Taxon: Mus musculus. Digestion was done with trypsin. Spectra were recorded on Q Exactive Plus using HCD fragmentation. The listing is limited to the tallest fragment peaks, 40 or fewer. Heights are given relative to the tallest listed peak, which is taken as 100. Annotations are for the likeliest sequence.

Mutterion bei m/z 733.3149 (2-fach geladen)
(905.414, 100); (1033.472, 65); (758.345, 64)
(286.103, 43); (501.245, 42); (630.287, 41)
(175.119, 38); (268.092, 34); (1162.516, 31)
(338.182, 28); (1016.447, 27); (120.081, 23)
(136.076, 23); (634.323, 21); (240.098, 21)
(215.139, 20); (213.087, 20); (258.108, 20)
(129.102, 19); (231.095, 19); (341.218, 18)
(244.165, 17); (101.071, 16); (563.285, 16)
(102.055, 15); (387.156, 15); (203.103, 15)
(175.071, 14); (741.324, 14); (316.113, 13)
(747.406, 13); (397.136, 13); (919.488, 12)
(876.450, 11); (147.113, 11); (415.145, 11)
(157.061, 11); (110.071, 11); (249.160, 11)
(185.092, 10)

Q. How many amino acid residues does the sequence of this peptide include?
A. The peptide has 11 residues.

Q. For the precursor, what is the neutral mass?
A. 1464.615 Da = 2 × (m/z − 1.00728).

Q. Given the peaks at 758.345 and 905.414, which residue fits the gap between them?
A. The separation is 147.069, consistent with phenylalanine (F) at residue mass 147.068.

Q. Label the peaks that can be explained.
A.
y1 +R 175.119
y2 +Y 338.182
y3 +Y 501.245
y4 +E 630.287
y5 +Q 758.345
y6 +F 905.414
y7 +Q 1033.472
y8 +E 1162.516
y5-NH3 741.324
y7-NH3 1016.447
b3-H2O 286.103
b4-H2O 415.145
a2 175.071
int TE-CO 203.103
int TE-H2O 213.087
int TE 231.095
int EQ-H2O 240.098
int EQ 258.108
immonium Q 101.071
immonium E 102.055
immonium F 120.081
immonium Y 136.076

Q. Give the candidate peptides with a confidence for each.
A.
  DSTEQFQEYYR, probability 99%